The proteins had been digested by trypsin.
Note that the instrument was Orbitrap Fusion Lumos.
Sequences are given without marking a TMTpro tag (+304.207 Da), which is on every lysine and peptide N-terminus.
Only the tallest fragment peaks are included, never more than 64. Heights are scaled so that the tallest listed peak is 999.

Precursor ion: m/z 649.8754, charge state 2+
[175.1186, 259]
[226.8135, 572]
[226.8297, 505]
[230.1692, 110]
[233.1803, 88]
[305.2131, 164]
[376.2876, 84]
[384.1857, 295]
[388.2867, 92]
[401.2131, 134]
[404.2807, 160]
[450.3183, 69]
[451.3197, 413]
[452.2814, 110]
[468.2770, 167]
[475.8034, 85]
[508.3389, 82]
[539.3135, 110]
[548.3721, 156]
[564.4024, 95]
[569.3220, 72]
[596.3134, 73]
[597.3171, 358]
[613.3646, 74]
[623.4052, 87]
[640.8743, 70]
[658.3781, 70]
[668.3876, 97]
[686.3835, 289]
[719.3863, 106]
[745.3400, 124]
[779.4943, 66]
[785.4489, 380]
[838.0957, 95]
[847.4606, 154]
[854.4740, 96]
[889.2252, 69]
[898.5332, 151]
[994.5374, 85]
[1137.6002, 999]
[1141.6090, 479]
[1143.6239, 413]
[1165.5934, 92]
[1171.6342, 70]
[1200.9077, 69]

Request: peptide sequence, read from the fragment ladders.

For the precursor at m/z 649.8754 in charge state 2+, the neutral mass is 1297.736 Da.

Series: y; read from: C-terminus; start: water plus a proton (19.018):
y1 175.1186: +156.1008 = R
y3 401.2131: +226.0945 = perhaps E + P (order unknown)
y5 613.3646: +212.1515 = perhaps L/I + V (order unknown)
y7 847.4606: +234.0960 = perhaps A + Y, or F + S, or H + P (order unknown)
Step from the last y ion to MH+: 451.28 = F with the terminal +304.21

b ladder (N-terminus first), start = proton (1.007):
b1 452.2814: +451.2741 = F with the terminal +304.21
b2 539.3135: +87.0321 = S
b3 686.3835: +147.0700 = F
b4 785.4489: +99.0654 = V
b5 898.5332: +113.0843 = L/I
Difference between MH+ less water and the last b ion: 382.20 = a gap of unknown composition

The steps fix FSFVL<gap 226.0945>R, where a mass stands for residues that they leave open. Read L as L or I.

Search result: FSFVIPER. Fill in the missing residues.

Gap 226.0945 -> PE (226.095)
The peptide's calculated mass is 1297.736 Da.

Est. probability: 0.90
Next best: FSFVLPER (0.05)
Assigned peaks (best match): {"175.1186": "y1", "305.2131": "tag ion", "384.1857": "y3-17", "401.2131": "y3", "452.2814": "b1", "539.3135": "b2", "613.3646": "y5", "640.8743": "p-18^2", "686.3835": "b3", "785.4489": "b4", "847.4606": "y7", "898.5332": "b5"}